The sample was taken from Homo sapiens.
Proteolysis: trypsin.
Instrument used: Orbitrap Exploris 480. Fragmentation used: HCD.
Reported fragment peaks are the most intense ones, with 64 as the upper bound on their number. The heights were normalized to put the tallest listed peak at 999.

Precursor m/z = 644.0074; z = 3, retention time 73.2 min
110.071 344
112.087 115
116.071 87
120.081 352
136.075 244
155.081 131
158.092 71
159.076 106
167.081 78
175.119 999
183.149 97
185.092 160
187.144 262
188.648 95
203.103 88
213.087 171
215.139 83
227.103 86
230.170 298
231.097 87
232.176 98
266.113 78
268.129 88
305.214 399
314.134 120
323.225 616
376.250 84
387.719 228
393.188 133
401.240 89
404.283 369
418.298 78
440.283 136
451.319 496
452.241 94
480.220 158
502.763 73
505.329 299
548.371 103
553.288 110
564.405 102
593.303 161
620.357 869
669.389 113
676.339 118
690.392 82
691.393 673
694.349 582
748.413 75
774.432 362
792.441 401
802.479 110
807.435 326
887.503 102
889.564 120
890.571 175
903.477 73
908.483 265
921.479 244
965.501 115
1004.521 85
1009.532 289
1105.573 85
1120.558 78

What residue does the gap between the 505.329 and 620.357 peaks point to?
Between the peaks lies a gap of 115.028, matching aspartate (D), for which the residue mass is 115.027.

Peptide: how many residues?
It has 14 residues.

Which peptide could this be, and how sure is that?
(tmtpro)-VTDATETTITISW(diox)R
Chance of being right: 90%
Close rivals: none in contention

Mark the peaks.
112.087 -> imm R-NH3, 158.092 -> y1-NH3, 175.119 -> y1, 185.092 -> int TT-H2O, 187.144 -> int TI-CO, 203.103 -> int TT, 213.087 -> int TE-H2O, 215.139 -> int TI, 231.097 -> int TE, 305.214 -> intact tag, 393.188 -> y2, 404.283 -> b1, 480.220 -> y3, 505.329 -> b2, 593.303 -> y4, 620.357 -> b3, 676.339 -> y5-H2O, 691.393 -> b4, 694.349 -> y5, 774.432 -> b5-H2O, 792.441 -> b5, 807.435 -> y6, 903.477 -> b6-H2O, 908.483 -> y7, 921.479 -> b6, 965.501 -> prec++, 1004.521 -> b7-H2O, 1009.532 -> y8, 1105.573 -> b8-H2O, 1120.558 -> y9-H2O

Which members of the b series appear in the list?
b1, b2, b3, b4, b5 and b6.